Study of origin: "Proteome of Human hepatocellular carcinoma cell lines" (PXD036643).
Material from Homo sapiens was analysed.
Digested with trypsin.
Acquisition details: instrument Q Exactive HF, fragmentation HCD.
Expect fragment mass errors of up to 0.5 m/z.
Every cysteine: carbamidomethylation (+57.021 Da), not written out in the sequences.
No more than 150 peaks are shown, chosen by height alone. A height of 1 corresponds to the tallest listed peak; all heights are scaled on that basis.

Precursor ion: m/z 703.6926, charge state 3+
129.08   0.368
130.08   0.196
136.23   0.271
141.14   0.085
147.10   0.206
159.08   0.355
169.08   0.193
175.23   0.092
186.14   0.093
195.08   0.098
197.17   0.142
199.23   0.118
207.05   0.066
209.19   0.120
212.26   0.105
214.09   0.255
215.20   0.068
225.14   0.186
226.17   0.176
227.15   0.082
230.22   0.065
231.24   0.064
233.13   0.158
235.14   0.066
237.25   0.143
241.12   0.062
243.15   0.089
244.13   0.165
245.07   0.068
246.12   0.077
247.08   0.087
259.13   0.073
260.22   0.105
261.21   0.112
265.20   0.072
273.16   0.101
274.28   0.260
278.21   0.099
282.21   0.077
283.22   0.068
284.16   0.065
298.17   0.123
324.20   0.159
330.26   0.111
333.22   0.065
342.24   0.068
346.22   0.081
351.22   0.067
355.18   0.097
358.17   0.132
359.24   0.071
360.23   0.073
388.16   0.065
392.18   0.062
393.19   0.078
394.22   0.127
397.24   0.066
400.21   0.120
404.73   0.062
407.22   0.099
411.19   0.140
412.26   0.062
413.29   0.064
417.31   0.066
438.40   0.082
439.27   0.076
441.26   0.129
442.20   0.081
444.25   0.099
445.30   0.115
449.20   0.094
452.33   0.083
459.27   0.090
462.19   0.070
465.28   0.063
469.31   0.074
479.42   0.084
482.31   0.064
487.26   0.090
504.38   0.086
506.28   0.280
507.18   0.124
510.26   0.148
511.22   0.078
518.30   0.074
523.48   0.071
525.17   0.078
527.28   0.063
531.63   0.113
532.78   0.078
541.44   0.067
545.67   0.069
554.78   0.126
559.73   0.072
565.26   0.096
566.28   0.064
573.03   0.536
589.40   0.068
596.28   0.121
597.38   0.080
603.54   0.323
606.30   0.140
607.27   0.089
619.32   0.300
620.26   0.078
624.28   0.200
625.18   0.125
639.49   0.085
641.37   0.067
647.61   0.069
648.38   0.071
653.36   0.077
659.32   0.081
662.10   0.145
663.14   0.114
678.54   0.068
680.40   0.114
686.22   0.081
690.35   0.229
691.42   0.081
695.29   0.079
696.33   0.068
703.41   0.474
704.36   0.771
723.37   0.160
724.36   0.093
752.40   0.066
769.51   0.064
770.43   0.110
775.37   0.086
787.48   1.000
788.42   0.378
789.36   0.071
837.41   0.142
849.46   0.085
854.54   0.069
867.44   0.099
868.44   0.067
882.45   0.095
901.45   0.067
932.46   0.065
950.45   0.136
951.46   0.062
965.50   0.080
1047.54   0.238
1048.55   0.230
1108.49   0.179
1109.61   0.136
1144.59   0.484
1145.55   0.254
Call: VNWSHVNKPPYPALGGNMK
Estimated confidence: secure, 99%
Alternatives: none found
Calculated mass: 2108.0626 Da | Mass error: -3.1 ppm | Backbone bonds with an ion: 17 of 18 | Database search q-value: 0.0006 | Protein: Plastin-1 (PLS1, Q14651) | Position in protein: 438-456 | Protein's organism: Homo sapiens | Observed mass: 2108.056 Da | Order not fixed by the main ion series: V1-N2
Fragment assignments: 147.10 y1, 278.21 y2, 392.18 y3, 449.20 y4, 506.28 y5, 619.32 y6, 690.35 y7, 787.48 y8, 950.45 y9, 1047.54 y10, 1144.59 y11, 573.03 y11²⁺, 214.09 b2, 400.21 b3, 487.26 b4, 624.28 b5, 723.37 b6, 837.41 b7, 965.50 b8, 662.10 b11²⁺, 129.08 y1-H2O, 770.43 y8-NH3, 606.30 b5-H2O, 186.14 a2, 459.27 a4, 596.28 a5, 136.23 immonium Y, 159.08 immonium W, 507.18 y5 13C, 620.26 y6 13C, 691.42 y7 13C, 724.36 b6 13C, 788.42 y8 13C, 951.46 y9 13C, 1145.55 y11 13C